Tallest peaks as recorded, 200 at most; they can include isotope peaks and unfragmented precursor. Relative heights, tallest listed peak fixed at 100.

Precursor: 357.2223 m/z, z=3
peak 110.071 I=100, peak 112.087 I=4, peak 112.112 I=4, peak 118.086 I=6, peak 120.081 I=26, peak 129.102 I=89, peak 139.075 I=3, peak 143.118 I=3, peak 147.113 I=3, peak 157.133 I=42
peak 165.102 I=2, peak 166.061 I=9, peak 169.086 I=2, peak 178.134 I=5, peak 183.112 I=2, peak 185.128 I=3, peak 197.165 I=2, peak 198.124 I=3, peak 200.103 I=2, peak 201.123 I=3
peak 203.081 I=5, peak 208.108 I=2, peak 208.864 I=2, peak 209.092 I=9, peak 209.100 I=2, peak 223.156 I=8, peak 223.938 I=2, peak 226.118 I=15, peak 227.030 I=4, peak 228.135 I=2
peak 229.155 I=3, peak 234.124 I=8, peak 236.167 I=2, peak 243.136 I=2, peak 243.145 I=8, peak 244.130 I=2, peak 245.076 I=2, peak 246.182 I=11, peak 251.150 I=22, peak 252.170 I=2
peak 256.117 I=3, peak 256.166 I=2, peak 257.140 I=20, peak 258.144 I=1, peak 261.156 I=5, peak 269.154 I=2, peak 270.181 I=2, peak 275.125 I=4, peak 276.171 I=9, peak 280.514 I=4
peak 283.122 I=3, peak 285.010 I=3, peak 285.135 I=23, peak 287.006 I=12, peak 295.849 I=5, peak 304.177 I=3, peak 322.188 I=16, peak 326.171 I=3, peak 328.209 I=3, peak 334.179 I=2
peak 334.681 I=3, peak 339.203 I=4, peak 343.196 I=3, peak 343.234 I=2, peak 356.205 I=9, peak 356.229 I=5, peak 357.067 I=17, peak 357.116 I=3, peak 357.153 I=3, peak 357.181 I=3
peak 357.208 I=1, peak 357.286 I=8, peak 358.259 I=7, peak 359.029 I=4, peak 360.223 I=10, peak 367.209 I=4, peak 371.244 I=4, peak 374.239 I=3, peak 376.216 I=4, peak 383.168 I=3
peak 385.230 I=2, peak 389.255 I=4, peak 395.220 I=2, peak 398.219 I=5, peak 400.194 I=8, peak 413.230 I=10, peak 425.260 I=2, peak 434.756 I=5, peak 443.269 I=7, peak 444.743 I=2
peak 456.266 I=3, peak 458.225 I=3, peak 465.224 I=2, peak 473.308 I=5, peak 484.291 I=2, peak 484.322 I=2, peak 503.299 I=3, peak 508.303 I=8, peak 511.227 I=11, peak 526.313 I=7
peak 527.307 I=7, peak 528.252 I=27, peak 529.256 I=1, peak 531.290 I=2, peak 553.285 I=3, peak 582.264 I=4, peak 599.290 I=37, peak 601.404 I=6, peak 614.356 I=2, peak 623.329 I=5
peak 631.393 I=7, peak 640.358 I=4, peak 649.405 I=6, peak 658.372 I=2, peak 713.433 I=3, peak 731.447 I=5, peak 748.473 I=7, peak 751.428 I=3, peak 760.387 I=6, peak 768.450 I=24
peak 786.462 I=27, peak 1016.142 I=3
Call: ALHFKINKV
Estimated probability: 0.99
Modified residues: none
Calculated mass: 1068.6444 Da
Precursor error: +0.6 ppm
Matched intensity: 32%
Bond coverage: 7 of 8
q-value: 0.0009
Neutral mass: 1068.645 Da
Peak annotations: 118.086 [y1 +V], 246.182 [y2 +K], 360.223 [y3 +N], 473.308 [y4 +I], 601.404 [y5 +K], 748.473 [y6 +F], 443.269 [y7^2 +H], 295.849 [y7^3], 185.128 [b2 +AL], 322.188 [b3 +H], 229.155 [y2-17], 343.196 [y3-17], 731.447 [y6-17], 434.756 [y7-17^2], 304.177 [b3-18], 157.133 [a2], 356.229 [internal-KIN], 389.255 [internal-FKI], 398.219 [internal-LHF], 413.230 [internal-HFK], 484.322 [internal-KINK], 503.299 [internal-FKIN], 526.313 [internal-LHFK], 110.071 [Imm-H], 120.081 [Imm-F]

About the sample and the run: The sample was prepared from Homo sapiens. Recorded for this sample: material: lung tumor tissue; clinical group: non-small cell lung carcinoma; extract: MHC class I immunoprecipitation (W6/32), eluted peptides. Data were acquired on peptides that had not been treated with a protease. Data acquired on orbitrap.